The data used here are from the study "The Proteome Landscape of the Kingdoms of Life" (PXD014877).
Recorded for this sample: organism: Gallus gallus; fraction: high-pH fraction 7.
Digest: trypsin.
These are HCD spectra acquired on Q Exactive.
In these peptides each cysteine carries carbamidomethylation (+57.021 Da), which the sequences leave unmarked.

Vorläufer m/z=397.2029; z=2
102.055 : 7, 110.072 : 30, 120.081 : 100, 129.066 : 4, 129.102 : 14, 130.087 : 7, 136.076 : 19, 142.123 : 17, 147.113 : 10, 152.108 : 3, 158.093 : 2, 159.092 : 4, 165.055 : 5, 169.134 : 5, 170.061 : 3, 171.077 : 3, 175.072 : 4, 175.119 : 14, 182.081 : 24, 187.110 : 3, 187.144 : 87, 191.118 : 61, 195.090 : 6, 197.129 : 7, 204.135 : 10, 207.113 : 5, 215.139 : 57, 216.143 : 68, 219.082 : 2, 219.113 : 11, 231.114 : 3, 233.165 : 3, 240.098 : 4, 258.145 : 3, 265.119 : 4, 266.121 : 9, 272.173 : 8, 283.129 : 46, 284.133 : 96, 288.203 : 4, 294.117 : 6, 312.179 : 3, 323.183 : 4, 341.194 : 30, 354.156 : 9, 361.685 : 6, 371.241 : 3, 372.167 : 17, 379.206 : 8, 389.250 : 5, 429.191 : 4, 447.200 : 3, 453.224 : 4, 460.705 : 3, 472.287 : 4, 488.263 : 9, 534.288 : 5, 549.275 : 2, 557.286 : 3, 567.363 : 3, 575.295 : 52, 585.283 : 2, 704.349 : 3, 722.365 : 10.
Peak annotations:
  147.113 y1
  204.135 y2
  341.194 y3
  488.263 y4
  575.295 y5
  722.365 y6
  361.685 y6(2+)
  219.113 b2
  129.102 y1-18
  130.087 y1-17
  187.110 y2-17
  323.183 y3-18
  557.286 y5-18
  704.349 y6-18
  191.118 a2
  354.156 int. SFH-18
  372.167 int. SFH
  429.191 int. SFHG
  110.072 imm H
  120.081 imm F
Putative peptide: AFSFHGK, very high
PTMs: none | Elemental formula: C38H52N10O9 | Calculated mass: 792.3919 Da | Intensity explained: 40% | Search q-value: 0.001 | Peptide ends: one end was not made by the enzyme | Order taken from the database: none